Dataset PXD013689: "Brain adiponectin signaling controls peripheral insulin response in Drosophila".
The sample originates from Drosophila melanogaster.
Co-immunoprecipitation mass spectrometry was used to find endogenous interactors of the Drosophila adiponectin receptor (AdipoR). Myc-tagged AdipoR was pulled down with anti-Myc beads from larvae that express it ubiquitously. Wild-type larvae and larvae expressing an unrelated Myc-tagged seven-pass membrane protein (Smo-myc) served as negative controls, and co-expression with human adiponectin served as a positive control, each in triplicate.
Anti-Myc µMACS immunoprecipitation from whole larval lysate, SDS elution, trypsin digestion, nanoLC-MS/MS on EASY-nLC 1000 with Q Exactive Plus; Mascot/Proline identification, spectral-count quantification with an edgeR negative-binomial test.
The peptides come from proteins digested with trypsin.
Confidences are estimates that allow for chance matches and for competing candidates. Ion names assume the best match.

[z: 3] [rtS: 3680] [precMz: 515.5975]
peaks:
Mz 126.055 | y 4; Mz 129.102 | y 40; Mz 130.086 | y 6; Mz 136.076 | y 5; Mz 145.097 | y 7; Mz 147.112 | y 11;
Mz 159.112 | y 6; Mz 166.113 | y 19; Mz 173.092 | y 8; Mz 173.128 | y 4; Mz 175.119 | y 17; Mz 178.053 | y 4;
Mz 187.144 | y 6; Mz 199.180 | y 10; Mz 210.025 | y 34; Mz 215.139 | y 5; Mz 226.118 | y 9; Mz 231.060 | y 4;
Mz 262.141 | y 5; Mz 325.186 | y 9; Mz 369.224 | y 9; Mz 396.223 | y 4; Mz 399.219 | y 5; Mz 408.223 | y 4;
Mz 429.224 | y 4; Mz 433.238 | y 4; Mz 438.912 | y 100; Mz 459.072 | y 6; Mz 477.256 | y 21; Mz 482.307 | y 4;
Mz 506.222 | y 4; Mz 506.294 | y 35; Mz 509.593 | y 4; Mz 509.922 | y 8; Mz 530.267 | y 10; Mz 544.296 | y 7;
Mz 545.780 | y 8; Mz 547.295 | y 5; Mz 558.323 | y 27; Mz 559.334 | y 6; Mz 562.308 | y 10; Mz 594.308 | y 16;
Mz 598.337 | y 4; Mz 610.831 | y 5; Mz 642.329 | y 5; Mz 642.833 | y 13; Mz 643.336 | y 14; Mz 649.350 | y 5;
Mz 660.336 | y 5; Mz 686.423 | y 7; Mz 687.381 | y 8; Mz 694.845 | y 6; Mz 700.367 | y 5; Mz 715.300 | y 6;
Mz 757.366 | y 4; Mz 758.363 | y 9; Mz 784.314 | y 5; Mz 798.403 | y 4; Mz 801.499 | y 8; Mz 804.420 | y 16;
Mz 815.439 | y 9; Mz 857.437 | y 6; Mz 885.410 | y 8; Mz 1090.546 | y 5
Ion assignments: 175.119 y1 +R, 166.113 y2++ +R, 547.295 y4 +SE, 544.296 y9++, 438.912 y11+++ +AR, 477.256 y12+++ +D, 231.060 b2 +DD, 715.300 b6, 885.410 b8 +LG, 530.267 y4-NH3, 700.367 y6-NH3, 649.350 y11-NH3++, 509.593 parent-H2O+++, 509.922 parent-NH3+++
Proposed peptides:
#1 DDAREQLGISERR | good, 90%
Modifications: none; Molecular formula: C61H105N23O24; Matched intensity: 33%; Bonds covered: 8 of 12